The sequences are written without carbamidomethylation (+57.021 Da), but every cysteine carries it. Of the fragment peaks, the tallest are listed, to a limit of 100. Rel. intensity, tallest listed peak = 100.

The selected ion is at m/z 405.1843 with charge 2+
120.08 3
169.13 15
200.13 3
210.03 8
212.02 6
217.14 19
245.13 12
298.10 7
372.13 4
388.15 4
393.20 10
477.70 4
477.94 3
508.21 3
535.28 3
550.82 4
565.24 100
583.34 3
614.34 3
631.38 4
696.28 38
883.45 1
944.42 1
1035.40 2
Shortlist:
* LMGDSMR (0.99)
Mods: none
Error: -3.8 ppm
Intensity explained: 64%
Bond coverage: 2 of 6
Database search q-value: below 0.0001
Ion assignments:
- 217.14: a2
- 245.13: b2
- 565.24: y5
- 696.28: y6

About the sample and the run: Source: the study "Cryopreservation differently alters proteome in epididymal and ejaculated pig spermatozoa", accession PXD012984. The sample under study is from Sus scrofa domesticus. Digestion of the proteins employed trypsin. The instrument used was TripleTOF 5600.